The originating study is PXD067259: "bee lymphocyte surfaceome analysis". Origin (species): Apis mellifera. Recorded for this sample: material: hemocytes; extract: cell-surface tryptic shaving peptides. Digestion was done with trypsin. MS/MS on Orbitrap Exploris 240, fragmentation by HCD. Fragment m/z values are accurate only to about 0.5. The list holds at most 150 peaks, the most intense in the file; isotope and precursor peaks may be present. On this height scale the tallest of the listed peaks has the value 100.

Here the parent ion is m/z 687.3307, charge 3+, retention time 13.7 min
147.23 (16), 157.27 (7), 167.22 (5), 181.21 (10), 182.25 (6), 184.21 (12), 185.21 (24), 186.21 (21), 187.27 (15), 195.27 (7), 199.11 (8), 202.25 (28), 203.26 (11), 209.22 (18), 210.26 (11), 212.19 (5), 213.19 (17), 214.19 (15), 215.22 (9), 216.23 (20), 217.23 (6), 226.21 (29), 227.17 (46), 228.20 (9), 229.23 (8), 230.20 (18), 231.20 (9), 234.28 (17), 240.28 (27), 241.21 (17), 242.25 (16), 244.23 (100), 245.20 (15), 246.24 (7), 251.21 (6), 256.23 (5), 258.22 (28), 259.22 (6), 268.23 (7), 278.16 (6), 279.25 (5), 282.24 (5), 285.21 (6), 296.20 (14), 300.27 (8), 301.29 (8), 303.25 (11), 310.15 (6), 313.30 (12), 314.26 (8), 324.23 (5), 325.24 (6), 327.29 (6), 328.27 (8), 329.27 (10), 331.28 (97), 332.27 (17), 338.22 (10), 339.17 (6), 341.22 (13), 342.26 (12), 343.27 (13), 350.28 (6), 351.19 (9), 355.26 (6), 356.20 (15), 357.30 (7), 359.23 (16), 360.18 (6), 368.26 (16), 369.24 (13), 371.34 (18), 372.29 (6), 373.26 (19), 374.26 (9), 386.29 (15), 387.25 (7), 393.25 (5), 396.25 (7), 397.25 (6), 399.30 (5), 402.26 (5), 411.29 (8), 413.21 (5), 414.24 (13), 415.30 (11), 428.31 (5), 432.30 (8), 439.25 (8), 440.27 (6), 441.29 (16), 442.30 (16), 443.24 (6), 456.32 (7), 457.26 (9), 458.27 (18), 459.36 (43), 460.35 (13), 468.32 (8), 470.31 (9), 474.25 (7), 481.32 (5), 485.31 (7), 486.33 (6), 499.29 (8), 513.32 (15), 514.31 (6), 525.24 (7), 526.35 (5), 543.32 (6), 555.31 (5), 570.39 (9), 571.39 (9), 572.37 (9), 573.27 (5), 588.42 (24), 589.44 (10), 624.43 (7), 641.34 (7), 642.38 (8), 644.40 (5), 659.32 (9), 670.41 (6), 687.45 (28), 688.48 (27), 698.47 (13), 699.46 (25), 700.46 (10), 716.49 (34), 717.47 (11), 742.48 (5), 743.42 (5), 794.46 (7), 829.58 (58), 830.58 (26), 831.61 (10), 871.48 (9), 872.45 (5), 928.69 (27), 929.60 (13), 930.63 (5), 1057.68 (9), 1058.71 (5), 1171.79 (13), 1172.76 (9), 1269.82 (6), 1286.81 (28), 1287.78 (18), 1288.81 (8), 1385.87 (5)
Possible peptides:
1. DQETSNVDNEVIQEKPSK (confident)
PTMs: none
Elemental formula: C84H138N24O36
Theoretical neutral mass: 2058.9706 Da
Bond coverage: 15 of 17
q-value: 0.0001
Protein: Translocation protein SEC62 (410916, A0A7M7GX04)
Position in protein: 12-29
Species: Apis mellifera
Precursor neutral mass: 2058.970 Da
Residues the ladder does not order: D1-Q2, S5-N6
Interpreted peaks:
147.23	y1
216.23	a2 or y2-H2O
226.21	b2-H2O
227.17	b2-NH3
230.20	y4++
234.28	y2
244.23	b2
313.30	y3-H2O
331.28	y3
355.26	b3-H2O
356.20	b3-NH3
373.26	b3
457.26	b4-NH3
459.36	y4
460.35	y4 M+1
474.25	b4
543.32	b5-H2O
570.39	y5-H2O
571.39	y5-NH3
588.42	y5
589.44	y5 M+1
698.47	y6-H2O
699.46	y6-NH3
700.46	y6-NH3 M+1
716.49	y6
717.47	y6 M+1
829.58	y7
830.58	y7 M+1
871.48	b8-H2O
928.69	y8
929.60	y8 M+1
1057.68	y9
1058.71	y9 M+1
1171.79	y10
1172.76	y10 M+1
1286.81	y11
1287.78	y11 M+1
1385.87	y12